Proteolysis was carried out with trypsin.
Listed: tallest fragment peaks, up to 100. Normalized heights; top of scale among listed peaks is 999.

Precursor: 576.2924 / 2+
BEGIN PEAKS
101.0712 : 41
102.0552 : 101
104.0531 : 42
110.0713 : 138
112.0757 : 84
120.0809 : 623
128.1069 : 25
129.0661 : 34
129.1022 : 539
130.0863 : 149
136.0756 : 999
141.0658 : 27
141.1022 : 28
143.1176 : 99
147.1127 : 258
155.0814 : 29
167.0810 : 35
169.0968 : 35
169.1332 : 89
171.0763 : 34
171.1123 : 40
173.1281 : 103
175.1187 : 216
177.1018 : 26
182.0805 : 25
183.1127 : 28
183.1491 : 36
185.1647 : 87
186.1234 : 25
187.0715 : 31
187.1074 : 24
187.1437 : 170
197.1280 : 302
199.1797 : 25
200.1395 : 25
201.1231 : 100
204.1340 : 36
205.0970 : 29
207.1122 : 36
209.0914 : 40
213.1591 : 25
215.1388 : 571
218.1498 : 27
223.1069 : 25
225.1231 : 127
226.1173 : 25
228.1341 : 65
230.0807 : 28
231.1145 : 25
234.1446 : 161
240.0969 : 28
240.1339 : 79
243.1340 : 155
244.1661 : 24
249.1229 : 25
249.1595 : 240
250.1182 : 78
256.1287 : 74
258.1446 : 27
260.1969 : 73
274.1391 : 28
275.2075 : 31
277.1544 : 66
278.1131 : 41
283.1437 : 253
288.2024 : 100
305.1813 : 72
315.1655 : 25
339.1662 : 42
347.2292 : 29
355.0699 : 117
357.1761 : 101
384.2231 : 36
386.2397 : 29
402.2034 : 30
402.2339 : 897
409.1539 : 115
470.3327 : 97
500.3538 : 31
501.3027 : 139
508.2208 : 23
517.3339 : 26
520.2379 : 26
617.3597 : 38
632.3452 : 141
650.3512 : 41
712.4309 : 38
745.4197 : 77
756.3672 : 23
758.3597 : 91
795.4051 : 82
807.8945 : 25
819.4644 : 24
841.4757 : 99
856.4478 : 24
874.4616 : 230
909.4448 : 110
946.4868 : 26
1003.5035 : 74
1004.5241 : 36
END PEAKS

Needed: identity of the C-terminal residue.
That is lysine (K).

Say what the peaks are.
136.08,imm Y
402.23,y(4)+
215.14,a(2)+
129.10,y(1)-H2O+
197.13,internal VP
147.11,y(1)+
234.14,y(2)+
243.13,b(2)+
130.09,y(1)-NH3+
632.35,y(6)+
501.30,y(5)+
225.12,b(2)-H2O+
409.15,internal NYM
909.44,y(8)+
102.06,a(1)+
357.18,b(3)+
169.13,internal VP-CO
795.41,y(7)+
250.12,internal NY-CO
256.13,internal PAS
305.18,y(3)+
228.13,internal LN
104.05,imm M
339.17,b(3)-H2O+
278.11,internal NY
384.22,y(4)-H2O+
1004.52,y(9)-H2O+
169.10,internal PA
141.10,internal PA-CO
520.24,b(4)+
200.14,internal LN-CO
231.11,internal MV
508.22,internal NYMV

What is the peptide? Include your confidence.
[Acetyl]-SLNYMVPASK
Confidence: secure, 99%